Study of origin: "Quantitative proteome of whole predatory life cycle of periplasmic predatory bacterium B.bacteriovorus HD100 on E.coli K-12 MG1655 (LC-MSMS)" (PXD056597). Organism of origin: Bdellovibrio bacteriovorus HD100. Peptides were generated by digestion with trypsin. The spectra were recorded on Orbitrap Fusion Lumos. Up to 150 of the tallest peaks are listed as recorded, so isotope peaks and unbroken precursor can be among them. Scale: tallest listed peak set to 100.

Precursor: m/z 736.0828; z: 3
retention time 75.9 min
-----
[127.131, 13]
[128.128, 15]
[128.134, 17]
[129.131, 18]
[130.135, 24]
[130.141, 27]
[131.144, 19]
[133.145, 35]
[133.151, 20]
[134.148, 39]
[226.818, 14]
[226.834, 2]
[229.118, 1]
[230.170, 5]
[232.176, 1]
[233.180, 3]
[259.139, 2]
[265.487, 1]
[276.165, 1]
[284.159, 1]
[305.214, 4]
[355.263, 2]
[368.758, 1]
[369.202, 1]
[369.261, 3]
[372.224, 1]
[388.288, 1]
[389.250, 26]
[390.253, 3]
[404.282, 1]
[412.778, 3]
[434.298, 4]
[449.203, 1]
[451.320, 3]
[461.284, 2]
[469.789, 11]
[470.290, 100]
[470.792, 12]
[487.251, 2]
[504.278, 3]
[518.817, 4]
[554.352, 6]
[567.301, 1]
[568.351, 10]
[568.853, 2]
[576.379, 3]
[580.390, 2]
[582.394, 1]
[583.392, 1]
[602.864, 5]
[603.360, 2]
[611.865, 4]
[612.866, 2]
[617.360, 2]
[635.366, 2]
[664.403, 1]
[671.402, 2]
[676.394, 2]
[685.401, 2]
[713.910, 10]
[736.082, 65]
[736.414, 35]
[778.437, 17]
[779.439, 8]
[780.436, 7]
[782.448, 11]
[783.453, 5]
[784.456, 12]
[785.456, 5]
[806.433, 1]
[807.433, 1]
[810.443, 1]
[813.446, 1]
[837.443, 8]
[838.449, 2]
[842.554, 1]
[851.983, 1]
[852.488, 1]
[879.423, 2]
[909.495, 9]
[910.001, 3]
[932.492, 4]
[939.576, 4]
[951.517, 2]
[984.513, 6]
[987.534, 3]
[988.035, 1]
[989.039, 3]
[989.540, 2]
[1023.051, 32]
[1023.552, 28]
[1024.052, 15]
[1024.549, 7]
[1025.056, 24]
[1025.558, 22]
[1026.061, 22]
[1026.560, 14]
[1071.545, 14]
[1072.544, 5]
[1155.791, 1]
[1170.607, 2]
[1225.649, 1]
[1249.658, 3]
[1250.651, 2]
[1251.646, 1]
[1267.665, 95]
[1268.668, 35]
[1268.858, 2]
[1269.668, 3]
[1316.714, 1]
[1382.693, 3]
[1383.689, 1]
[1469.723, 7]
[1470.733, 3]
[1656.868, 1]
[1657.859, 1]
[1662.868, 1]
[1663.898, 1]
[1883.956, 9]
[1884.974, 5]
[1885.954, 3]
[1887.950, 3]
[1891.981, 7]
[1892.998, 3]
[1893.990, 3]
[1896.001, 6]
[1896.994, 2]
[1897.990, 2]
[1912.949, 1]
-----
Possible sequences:
* [TMTpro]-K[TMTpro]SDPVSFGYLDLTR, 99%
PTMs: a TMTpro tag on the N-terminus and a TMTpro tag on K1 | Molecular formula: C88[13C]14H162N20[15N]4O29 | Error: -1.1 ppm | Matched intensity: 67% | Bond coverage: 12 of 13 | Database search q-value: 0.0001 | Neutral mass: 2205.227 Da | Order taken from the database: T13-R14
Interpreted peaks:
127.131	tag reporter
128.128	tag reporter
128.134	tag reporter
129.131	tag reporter
130.135	tag reporter
130.141	tag reporter
131.144	tag reporter
133.145	tag reporter
133.151	tag reporter
134.148	tag reporter
229.118	internal LD
259.139	y2-NH3
276.165	y2
284.159	internal PVS
305.214	tag ion
369.261	b1 2+
372.224	y3-NH3
389.250	y3
390.253	y3 M+1
412.778	b2 2+
449.203	internal GYLD
461.284	b3-H2O 2+
470.290	b3 2+
470.792	b3 2+ M+1
487.251	y4-NH3
504.278	y4
518.817	b4 2+
568.351	b5 2+
568.853	b5 2+ M+1
602.864	b6-H2O 2+
603.360	b6-H2O 2+ M+1
611.865	b6 2+
617.360	y5
676.394	b7-H2O 2+
685.401	b7 2+
713.910	b8 2+
736.082	prec 3+
736.414	prec 3+ M+1
837.443	y7
838.449	y7 M+1
851.983	b10 2+
852.488	b10 2+ M+1
909.495	b11 2+
910.001	b11 2+ M+1
939.576	b3
984.513	y8
1071.545	y9
1072.544	y9 M+1
1170.607	y10
1249.658	y11-H2O
1250.651	y11-H2O M+1
1251.646	y11-H2O M+2
1267.665	y11
1268.668	y11 M+1
1269.668	y11 M+2
1382.693	y12
1383.689	y12 M+1
1469.723	y13
1470.733	y13 M+1